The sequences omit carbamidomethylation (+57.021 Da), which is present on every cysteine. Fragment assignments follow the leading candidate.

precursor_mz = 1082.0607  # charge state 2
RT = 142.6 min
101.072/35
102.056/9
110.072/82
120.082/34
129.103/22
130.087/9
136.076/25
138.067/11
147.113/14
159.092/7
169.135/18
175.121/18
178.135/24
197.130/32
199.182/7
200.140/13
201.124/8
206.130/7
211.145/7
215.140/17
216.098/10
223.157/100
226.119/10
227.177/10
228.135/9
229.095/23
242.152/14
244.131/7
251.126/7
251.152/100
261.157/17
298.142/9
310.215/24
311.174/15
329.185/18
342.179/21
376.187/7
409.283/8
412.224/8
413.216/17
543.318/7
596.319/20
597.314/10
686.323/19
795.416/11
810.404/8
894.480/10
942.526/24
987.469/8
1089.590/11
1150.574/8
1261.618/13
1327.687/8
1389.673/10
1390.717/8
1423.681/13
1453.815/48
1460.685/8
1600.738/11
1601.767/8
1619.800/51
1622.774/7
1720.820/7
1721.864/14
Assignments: 175.121: y1, 1150.574: y9, 1423.681: y12, 1619.800: y14, 810.404: y14^2, 1720.820: y15, 201.124: b2, 329.185: b3, 543.318: b5, 1261.618: y10-18, 1601.767: y14-18, 311.174: b3-18, 101.072: immonium Q, 102.056: immonium E, 120.082: immonium F
Assignment: LSQITPVGSEEEFEQLLSR with an M+1 precursor
Assignment confidence: 85%
Lower-ranked matches: something else - 15%
Mods: none | Monoisotopic mass: 2161.0903 Da | Intensity explained: 21% | Bonds covered: 7 of 18 | Observed mass: 2162.107 Da (M+1 peak) | Residues the ladder does not order: L1-S2, P6-V7, G8-E10, E11-S18

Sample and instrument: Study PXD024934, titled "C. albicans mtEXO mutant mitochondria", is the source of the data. The analysed material came from Candida albicans. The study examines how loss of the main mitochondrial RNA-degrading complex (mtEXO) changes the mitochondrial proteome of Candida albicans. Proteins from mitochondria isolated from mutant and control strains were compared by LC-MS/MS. Recorded for this sample: material: isolated mitochondria; extract: FASP trypsin digest. Digestion of the proteins employed trypsin. Data were collected with HCD fragmentation on LTQ Orbitrap Elite.